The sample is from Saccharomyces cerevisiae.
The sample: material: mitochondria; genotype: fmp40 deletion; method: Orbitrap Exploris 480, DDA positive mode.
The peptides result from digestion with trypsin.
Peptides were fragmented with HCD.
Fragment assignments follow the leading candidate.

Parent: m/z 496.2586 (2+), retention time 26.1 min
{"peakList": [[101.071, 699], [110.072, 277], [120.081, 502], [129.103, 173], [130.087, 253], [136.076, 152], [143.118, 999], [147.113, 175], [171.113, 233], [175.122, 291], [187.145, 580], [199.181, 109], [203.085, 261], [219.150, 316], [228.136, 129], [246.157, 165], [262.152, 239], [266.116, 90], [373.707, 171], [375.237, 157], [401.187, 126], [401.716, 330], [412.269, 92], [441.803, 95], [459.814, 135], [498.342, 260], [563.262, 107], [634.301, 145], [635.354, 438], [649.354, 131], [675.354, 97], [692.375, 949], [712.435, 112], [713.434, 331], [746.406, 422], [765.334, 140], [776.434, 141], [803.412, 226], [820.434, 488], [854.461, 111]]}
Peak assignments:
- y1 +R, 175.12
- y4 +PLL, 498.34
- y6 +SQ, 713.43
- immonium Q, 101.07
First choice: M[Oxidation]MSQPLLR
Confidence: 0.60
Lower-ranked matches: MM[Oxidation]SQPLLR (0.30)
These differ only in where the modification sits.
Species: Saccharomyces cerevisiae
Observed mass: 990.503 Da